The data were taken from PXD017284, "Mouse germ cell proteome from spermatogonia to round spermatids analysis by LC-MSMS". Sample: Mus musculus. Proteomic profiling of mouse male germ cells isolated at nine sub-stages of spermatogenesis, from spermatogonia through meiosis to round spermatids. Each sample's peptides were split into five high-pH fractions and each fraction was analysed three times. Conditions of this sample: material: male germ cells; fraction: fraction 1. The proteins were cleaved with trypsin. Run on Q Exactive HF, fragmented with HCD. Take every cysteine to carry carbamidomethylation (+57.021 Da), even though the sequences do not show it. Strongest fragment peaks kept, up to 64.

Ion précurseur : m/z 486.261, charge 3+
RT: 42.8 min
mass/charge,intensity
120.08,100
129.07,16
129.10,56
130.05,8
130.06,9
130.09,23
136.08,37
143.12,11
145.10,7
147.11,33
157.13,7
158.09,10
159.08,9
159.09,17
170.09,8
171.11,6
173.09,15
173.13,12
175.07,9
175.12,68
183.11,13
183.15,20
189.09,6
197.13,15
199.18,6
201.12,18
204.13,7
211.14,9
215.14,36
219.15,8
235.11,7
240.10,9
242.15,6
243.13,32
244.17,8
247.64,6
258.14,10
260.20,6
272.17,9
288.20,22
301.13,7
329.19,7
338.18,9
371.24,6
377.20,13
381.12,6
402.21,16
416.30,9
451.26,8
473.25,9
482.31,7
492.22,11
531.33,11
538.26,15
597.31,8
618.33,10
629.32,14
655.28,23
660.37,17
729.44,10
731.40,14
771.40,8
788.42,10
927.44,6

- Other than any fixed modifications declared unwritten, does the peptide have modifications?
  No, none to report.

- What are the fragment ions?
  175.12 [y1], 416.30 [y3], 531.33 [y4], 660.37 [y5], 788.42 [y6], 451.26 [y7²⁺], 158.09 [y1-NH3], 771.40 [y6-NH3], 240.10 [b2-NH3], 538.26 [b5-H2O]

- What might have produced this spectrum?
  QQIADLQEDLKR
How sure: 99%

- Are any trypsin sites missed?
  1, on the C-terminal side of K11.